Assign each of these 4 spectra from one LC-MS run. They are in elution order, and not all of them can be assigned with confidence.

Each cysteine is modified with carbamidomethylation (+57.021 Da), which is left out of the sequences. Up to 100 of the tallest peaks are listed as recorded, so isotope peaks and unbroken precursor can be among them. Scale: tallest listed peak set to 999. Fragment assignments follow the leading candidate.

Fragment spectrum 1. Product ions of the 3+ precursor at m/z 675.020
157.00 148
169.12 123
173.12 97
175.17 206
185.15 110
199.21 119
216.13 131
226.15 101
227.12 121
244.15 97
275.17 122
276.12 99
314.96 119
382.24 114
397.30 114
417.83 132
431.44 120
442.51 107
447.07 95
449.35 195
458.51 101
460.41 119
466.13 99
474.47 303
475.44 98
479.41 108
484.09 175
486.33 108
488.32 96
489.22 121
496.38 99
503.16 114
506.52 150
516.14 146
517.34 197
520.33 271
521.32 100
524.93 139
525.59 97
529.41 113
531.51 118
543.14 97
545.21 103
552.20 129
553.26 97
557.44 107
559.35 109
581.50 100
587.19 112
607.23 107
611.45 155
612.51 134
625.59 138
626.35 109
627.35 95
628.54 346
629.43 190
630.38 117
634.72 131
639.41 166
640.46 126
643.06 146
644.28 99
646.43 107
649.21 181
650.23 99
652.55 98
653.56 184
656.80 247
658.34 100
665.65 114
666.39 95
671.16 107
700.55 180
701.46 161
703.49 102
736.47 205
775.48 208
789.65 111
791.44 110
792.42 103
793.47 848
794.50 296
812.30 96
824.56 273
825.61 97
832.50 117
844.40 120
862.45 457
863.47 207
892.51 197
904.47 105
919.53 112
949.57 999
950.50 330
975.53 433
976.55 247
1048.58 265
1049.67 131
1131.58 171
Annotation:
- y_2 +KK, 275.17
- y_4 +SS, 449.35
- y_5 +A, 520.33
- y_7 +SE, 736.47
- y_8 +G, 793.47
- y_9 +V, 892.51
- y_10 +G, 949.57
- y_11 +V, 1048.58
- y_11 2+, 524.93
- y_12 2+ +L, 581.50
- b_3 +AN[Deamidated]G, 244.15
- b_8, 791.44
- b_9 +A, 862.45
- b_10 +L, 975.53
- b_10 2+, 488.32
- b_12 +VG, 1131.58
- y_8-H2O, 775.48
- b_2-H2O, 169.12
- b_3-H2O, 226.15
- b_3-NH3, 227.12
- b_9-H2O, 844.40
- a_3, 216.13
- y_5 iso1, 521.32
- y_8 iso1, 794.50
- b_9 iso1, 863.47
- y_10 iso1, 950.50
- y_11 iso1, 1049.67
Match: AN[Deamidated]GQSKGFALVGVGSEASSKK
Confidence in the match: 0.80
Alternatives: other, probability 0.20
Observed mass: 2022.038 Da

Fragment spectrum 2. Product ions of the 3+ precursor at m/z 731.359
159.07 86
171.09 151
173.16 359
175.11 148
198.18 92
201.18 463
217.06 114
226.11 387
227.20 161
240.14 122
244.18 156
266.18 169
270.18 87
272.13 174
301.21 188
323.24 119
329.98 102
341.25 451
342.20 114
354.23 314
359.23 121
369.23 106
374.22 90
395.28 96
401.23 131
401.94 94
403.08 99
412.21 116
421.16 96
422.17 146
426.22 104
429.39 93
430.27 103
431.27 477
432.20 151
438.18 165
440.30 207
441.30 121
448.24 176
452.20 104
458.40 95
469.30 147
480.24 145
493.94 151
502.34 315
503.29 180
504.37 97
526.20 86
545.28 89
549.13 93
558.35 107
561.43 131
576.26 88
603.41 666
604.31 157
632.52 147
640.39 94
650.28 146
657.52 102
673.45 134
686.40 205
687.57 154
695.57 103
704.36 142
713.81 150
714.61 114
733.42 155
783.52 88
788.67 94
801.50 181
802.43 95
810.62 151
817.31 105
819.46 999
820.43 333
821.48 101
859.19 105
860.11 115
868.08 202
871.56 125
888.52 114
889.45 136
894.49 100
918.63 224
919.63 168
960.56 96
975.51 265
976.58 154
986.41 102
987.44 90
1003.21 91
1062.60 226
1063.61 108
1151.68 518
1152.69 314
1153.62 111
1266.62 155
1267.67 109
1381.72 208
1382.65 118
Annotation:
- y_1 +R, 175.11
- y_3 +AQ, 374.22
- y_4 +G, 431.27
- y_5 +A, 502.34
- y_6 +T, 603.41
- y_8 +SE, 819.46
- y_9 +V, 918.63
- y_10 +G, 975.51
- y_11 +S, 1062.60
- y_13 +GF, 1266.62
- y_14 +N[Deamidated], 1381.72
- y_17 2+ +PQQ, 868.08
- b_2 +SL, 201.18
- b_3 +A, 272.13
- b_4 +S, 359.23
- b_5 +V, 458.40
- y_8-H2O, 801.50
- b_4-H2O, 341.25
- b_5-H2O, 440.30
- a_2, 173.16
- a_8, 783.52
- y_4 iso1, 432.20
- y_6 iso1, 604.31
- y_8 iso1, 820.43
- y_9 iso1, 919.63
- y_10 iso1, 976.58
- y_11 iso1, 1063.61
- y_13 iso1, 1267.67
- y_14 iso1, 1382.65
Match: SLASVPQQN[Deamidated]GFSGVSETAGAQR
Confidence in the match: 0.95
Bond coverage: 15 of 21
Observed mass: 2191.055 Da

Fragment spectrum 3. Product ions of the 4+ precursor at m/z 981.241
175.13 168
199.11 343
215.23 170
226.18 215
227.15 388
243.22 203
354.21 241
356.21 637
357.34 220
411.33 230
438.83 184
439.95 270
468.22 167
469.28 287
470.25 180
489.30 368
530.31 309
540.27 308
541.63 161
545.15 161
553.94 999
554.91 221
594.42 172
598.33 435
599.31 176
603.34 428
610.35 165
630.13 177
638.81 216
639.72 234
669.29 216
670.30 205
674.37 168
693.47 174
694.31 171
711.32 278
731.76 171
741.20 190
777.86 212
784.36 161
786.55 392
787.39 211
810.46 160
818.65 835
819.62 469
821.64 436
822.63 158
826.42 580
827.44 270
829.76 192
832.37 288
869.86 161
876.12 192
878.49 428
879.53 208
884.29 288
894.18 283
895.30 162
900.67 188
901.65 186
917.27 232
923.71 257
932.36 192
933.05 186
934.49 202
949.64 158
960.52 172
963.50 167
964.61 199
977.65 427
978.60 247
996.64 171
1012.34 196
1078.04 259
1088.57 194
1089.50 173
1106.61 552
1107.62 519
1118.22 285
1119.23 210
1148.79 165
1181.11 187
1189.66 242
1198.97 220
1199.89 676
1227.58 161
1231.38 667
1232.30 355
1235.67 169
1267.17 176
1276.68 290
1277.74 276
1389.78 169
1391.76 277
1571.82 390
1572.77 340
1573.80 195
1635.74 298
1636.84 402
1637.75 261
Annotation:
- y_1 +R, 175.13
- y_4 +EHV, 540.27
- y_5 +E, 669.29
- y_6 +Y, 832.37
- y_7 +K, 960.52
- y_8 +Q, 1088.57
- y_9 +T, 1189.66
- y_11 +AM, 1391.76
- y_13 +PM[Oxidation], 1635.74
- y_13 2+, 818.65
- y_14 2+ +D, 876.12
- y_18 2+, 1118.22
- y_20 2+ +PE, 1231.38
- b_4, 354.21
- b_5 2+ +P, 226.18
- b_7 +EL, 693.47
- b_9 +QG, 878.49
- b_9 2+, 439.95
- b_10 +V, 977.65
- b_10 2+, 489.30
- b_11 +E, 1106.61
- b_11 2+, 553.94
- b_12 2+ +V, 603.34
- b_13 +A, 1276.68
- b_13 2+, 638.81
- b_14 +L, 1389.78
- y_3 or b_8 2+, 411.33
- b_9 iso1, 879.53
- b_10 iso1, 978.60
- b_13 iso1, 1277.74
Match: KGPAPELQGVEVALAPEELELDPM[Oxidation]AMTQKYEEHVR isolated at M+1
Confidence in the match: 0.60
Alternatives: KGPAPELQGVEVALAPEELELDPMAM[Oxidation]TQKYEEHVR isolated at M+1, probability 0.35
Too few site-determining ions to place the modification firmly.
Observed mass: 3920.935 Da (M+1 peak)

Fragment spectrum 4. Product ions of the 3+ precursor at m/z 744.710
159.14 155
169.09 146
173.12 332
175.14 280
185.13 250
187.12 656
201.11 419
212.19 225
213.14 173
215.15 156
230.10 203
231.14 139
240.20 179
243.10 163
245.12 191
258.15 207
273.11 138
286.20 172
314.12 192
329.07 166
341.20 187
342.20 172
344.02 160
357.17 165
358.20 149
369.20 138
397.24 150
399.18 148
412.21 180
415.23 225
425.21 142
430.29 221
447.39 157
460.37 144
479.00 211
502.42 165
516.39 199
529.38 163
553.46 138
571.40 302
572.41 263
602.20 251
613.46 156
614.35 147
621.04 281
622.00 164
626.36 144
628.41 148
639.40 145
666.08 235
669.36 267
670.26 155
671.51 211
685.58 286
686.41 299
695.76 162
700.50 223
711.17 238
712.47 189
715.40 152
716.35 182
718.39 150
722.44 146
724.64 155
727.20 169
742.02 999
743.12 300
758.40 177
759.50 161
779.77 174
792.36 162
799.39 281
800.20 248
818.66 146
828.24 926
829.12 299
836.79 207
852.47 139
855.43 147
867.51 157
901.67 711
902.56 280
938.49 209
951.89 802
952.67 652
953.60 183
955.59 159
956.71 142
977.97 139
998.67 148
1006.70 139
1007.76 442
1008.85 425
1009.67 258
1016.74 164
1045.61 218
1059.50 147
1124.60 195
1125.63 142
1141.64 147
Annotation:
- y_1 +R, 175.14
- y_3 +RE, 460.37
- y_5 +PE, 686.41
- y_8 +AVV, 955.59
- y_9 +W, 1141.64
- y_9 2+, 571.40
- y_10 2+ +V, 621.04
- y_11 2+ +E, 685.58
- y_12 2+ +L, 742.02
- y_13 2+ +D, 799.39
- y_14 2+ +G, 828.24
- y_15 2+ +F, 901.67
- y_16 2+ +T, 951.89
- b_2 +AE, 201.11
- b_3 +Q, 329.07
- b_4 +T, 430.29
- b_4-H2O, 412.21
- a_2, 173.12
- imm W, 159.14
Match: AEQTFGDLEVWAVVPERER isolated at M+1
Confidence in the match: 0.99
Bond coverage: 13 of 18
Observed mass: 2231.108 Da (M+1 peak)

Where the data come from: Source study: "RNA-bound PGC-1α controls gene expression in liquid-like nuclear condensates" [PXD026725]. Origin (species): Mus musculus. The study asks how the C-terminal domain of the transcriptional coactivator PGC-1α binds RNA and assembles protein complexes in muscle cells. Recombinant His-tagged PGC-1α CTD was used to pull down interacting proteins from C2C12 myotube nuclear extracts, with or without RNase treatment, against no-bait controls; TMT proteomics was also performed. Protein cleavage by trypsin. MS2 resolution: low (0.5 m/z tolerance).